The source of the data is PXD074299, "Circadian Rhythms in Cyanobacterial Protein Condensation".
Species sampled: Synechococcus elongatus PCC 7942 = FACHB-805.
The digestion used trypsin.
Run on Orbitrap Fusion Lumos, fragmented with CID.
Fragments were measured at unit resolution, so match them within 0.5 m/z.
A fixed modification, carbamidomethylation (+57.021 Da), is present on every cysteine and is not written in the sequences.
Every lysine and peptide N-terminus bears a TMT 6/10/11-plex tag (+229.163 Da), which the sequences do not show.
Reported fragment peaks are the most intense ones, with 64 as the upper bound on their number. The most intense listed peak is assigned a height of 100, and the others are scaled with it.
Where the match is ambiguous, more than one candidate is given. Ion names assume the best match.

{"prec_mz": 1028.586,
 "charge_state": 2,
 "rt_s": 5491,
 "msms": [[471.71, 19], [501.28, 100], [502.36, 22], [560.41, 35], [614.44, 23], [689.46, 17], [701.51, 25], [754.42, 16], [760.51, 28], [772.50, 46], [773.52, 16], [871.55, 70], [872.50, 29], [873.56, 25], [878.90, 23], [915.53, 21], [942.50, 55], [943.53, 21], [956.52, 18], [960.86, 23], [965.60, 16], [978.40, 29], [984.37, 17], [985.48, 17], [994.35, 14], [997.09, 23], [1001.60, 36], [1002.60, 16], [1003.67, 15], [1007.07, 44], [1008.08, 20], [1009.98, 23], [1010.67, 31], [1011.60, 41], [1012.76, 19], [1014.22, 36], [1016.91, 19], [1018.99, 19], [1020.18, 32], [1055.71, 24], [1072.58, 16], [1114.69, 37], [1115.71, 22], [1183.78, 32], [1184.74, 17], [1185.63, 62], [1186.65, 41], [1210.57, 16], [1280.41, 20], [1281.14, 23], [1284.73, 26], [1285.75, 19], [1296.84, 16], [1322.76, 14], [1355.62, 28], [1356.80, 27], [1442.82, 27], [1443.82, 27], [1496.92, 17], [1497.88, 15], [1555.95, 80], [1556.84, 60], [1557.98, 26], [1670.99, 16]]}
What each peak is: 501.28 b3 or y9++, 560.41 y5, 614.44 b4, 689.46 y6, 701.51 b5, 754.42 b6-H2O, 760.51 y7, 772.50 b6, 773.52 b6 13C, 871.55 b7, 872.50 b7 13C, 873.56 y8, 942.50 b8, 943.53 b8 13C, 1001.60 y9, 1002.60 y9 13C, 1055.71 b9, 1114.69 y10, 1115.71 y10 13C, 1183.78 b10, 1184.74 b10 13C, 1185.63 y11, 1186.65 y11 13C, 1284.73 y12, 1285.75 y12 13C, 1296.84 b11, 1442.82 y14, 1443.82 y14 13C, 1496.92 b13, 1497.88 b13 13C, 1555.95 y15, 1556.84 y15 13C, 1670.99 y16
Rank 1: GVDLSAVALQLAEAQVSR
Assignment confidence: very high
Next best: none
Formula: C86[13C]4H155N24[15N]O29
Explained intensity: 61%
Bonds covered: 12 of 17
Observed mass: 2055.157 Da